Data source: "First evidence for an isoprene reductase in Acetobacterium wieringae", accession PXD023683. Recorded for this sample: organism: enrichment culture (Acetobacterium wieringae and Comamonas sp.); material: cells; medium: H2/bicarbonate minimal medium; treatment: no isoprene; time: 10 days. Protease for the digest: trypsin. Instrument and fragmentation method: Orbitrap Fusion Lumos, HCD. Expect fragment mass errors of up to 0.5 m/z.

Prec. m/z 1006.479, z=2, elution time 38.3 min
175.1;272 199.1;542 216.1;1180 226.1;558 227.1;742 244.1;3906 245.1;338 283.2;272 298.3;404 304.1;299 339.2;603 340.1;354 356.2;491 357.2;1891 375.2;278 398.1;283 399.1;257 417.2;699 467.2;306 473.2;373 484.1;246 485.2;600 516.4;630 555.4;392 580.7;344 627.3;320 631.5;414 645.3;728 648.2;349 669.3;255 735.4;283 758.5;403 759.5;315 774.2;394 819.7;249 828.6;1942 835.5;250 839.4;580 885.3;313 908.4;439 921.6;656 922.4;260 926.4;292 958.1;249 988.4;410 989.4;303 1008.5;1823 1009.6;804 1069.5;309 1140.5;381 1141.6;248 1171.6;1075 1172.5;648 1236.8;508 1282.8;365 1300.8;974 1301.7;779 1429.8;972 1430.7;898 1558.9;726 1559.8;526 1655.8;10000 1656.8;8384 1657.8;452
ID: NEIPEEEYSYLEVIER (confidence 99%)
Mods: none
Chemical formula: C89H134N20O33
Calculated mass: 2010.9422 Da
Explained intensity: 78%
Backbone bonds with an ion: 14 of 15
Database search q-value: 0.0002
Stretches of unproven order: N1-E2
Identified fragments:
175.1,y1
216.1,a2
226.1,b2-H2O
227.1,b2-NH3
244.1,b2
304.1,y2
339.2,b3-H2O
357.2,b3
417.2,y3
516.4,y4
555.4,a5
627.3,y5-H2O
645.3,y5
758.5,y6
828.6,y13²⁺
921.6,y7
922.4,y7+i
1008.5,y8
1009.6,y8+i
1171.6,y9
1172.5,y9+i
1282.8,y10-H2O
1300.8,y10
1301.7,y10+i
1429.8,y11
1430.7,y11+i
1558.9,y12
1559.8,y12+i
1655.8,y13
1656.8,y13+i